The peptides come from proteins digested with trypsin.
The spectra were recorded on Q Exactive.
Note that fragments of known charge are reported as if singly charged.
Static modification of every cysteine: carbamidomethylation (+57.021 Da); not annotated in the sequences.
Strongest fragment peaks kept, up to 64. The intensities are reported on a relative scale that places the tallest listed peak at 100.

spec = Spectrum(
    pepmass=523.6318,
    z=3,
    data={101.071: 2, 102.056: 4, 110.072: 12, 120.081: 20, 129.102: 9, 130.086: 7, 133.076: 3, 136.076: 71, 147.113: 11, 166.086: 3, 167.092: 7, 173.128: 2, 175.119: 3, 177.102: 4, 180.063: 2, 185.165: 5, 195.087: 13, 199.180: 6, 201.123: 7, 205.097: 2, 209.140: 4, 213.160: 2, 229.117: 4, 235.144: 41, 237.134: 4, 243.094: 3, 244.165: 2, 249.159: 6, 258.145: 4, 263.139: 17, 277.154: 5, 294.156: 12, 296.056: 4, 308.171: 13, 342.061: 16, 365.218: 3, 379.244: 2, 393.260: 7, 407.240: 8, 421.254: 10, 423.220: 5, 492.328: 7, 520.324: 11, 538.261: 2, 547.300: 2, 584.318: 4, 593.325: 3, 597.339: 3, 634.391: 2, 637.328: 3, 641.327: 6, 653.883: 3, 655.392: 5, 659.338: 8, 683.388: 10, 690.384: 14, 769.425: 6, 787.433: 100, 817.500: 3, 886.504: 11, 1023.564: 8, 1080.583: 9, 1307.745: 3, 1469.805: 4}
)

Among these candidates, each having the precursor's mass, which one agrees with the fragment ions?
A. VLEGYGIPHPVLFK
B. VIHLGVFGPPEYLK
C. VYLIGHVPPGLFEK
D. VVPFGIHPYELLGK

Best fit: C

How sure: 99%
Annotated peaks:
y7: 787.43
Y immonium: 136.08
a2: 235.14
F immonium: 120.08
b2: 263.14
y6: 690.38
internal GH: 195.09
internal IGH: 308.17
H immonium: 110.07
internal GHV: 294.16
y8: 886.50
y1: 147.11
b6: 683.39
internal LIGH: 421.25
y10: 1080.58
y1-H2O: 129.10
internal IGHV: 407.24
y9: 1023.56
internal GH-CO: 167.09
y1-NH3: 130.09
internal YL-CO: 249.16
internal PPGLFE: 641.33
y7-H2O: 769.43
y3: 423.22
a6: 655.39
internal YL: 277.15
y13: 1469.81
internal HV: 237.13
y2-H2O: 258.15
E immonium: 102.06
internal HV-CO: 209.14
y12^2: 653.88
y5: 593.33
y11^2: 597.34
internal PPGL: 365.22